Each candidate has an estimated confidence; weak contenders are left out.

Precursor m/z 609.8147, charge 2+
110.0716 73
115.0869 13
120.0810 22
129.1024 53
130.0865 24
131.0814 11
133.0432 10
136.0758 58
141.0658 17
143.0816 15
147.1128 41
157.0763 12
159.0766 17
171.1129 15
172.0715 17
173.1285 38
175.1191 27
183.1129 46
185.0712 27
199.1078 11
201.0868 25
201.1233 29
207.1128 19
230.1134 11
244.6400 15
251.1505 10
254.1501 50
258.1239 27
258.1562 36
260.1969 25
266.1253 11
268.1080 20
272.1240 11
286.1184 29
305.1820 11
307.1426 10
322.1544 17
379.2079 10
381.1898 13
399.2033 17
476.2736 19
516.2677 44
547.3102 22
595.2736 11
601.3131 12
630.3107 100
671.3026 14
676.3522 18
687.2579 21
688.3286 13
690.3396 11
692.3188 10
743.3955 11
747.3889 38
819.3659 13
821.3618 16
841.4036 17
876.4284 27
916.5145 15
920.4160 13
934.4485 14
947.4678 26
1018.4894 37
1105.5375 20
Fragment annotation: y1 (147.1128), y2 (260.1969), y4 (476.2736), y5 (547.3102), y6 (676.3522), y7 (747.3889), y8 (876.4284), y9 (947.4678), y11 (1105.5375), b2 (201.1233), y1-18 (129.1024), y1-17 (130.0865), b2-18 (183.1129), b3-18 (254.1501), a2 (173.1285), internal-SAA (230.1134), internal-AAE (272.1240)
Top hit: LSAAEAEASELK
Conf.: high
Molecular formula: C51H87N13O21
Mass error: +0.7 ppm
Backbone bonds with an ion: 10 of 11

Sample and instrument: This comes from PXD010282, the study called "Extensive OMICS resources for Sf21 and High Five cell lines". Species listed for the study: Spodoptera frugiperda and Trichoplusia ni. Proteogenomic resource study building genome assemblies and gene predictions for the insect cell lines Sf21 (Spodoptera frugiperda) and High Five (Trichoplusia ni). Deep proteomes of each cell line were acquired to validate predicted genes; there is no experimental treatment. Sample conditions: strain: Sf21; material: cells; extract: tryptic peptides, high pH reversed-phase prefractionated; method: MaxQuant Andromeda peak list, HCD FTMS. Proteolytic enzyme: trypsin. Note that fragments of known charge are reported as if singly charged.